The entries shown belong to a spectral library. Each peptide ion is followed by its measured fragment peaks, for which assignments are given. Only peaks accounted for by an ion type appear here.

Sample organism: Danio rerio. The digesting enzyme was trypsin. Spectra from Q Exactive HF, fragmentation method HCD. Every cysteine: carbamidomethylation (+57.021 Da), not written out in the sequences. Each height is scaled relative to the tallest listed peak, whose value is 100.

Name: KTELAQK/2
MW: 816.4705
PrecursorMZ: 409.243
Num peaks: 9
129.103 62 y1-H2O
130.087 35 y1-NH3
147.113 100 y1
258.147 6 y2-NH3
400.732 10 precursor-NH3++
459.293 4 y4
588.336 6 y5
671.367 4 b6
689.386 18 y6
Estimated probability: 0.98

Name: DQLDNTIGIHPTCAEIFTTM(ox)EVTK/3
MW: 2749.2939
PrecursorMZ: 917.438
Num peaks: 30
110.072 7 immonium H
120.082 9 immonium F
129.103 6 y1-H2O
147.113 7 y1
216.098 9 a2
226.082 12 b2-H2O
227.066 18 b2-NH3
244.093 100 b2
248.161 10 y2
308.174 8 GIH internal
357.177 11 b3
724.358 10 y6
822.385 7 y14++
825.401 16 y7
881.911 8 y15-H2O++
890.919 10 y15++
943.973 9 y17-CH4SO++
972.474 21 y8
975.971 21 y17++
1032.518 10 y18++
1083.042 8 y19++
1140.062 11 y20++
1165.577 11 y21-CH4SO++
1189.067 11 y21-NH3++
1197.574 20 y21++
1222.121 10 y22-CH4SO++
1245.607 6 y22-NH3++
1254.119 21 y22++
1579.781 9 y14-CH4SO
1643.768 23 y14
Estimated probability: 0.99

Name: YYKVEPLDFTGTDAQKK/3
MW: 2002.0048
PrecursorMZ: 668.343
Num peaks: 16
120.082 100 immonium F
129.103 59 y1-H2O
136.076 62 immonium Y
147.113 19 y1
249.123 12 FT internal
299.139 26 a2
390.698 14 b6++
424.724 18 y8++
554.297 17 b4
662.347 25 precursor-H2O+++
683.335 23 b5
747.408 50 y7
848.440 37 y8
995.527 12 y9
1008.499 27 b8
1110.526 12 y10
Estimated probability: 0.99